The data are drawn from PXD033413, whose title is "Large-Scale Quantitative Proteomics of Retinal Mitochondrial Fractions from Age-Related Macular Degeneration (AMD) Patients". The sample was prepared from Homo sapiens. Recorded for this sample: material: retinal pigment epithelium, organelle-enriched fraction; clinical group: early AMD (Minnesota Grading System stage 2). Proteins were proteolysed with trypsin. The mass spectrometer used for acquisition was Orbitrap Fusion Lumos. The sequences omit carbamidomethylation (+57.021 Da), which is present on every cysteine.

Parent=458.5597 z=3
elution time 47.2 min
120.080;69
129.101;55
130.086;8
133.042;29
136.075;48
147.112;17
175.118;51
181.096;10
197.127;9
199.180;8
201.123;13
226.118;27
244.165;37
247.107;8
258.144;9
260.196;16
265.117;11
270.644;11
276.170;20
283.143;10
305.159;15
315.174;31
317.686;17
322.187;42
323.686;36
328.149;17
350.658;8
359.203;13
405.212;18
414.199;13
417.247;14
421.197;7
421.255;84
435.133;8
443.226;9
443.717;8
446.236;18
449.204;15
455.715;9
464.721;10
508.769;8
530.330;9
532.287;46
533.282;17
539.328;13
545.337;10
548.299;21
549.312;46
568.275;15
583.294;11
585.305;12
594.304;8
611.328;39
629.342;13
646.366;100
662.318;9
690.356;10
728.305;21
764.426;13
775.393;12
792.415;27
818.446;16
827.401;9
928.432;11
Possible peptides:
#1 FKEYCPQVFR (confidence 0.98)
Modifications: only the fixed ones
Chemical formula: C64H92N16O16S
Share of listed intensity explained: 53%
Bonds covered: 8 of 9
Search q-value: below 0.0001
Species: Homo sapiens
Neutral mass: 1372.657 Da
Order taken from the database: F1-K2
Annotation: 120.080 is imm. F | 133.042 is imm. C(cam) | 136.075 is imm. Y | 175.118 is y1+ | 226.118 is internal-PQ | 258.144 is internal-KE | 276.170 is b2+ | 305.159 is y2-NH3+ | 315.174 is y5-NH3++ | 322.187 is y2+ | 323.686 is y5++ | 405.212 is b3+ | 421.255 is y3+ | 532.287 is y4-NH3+ | 549.312 is y4+ | 568.275 is b4+ | 629.342 is y5-NH3+ | 646.366 is y5+ | 728.305 is b5+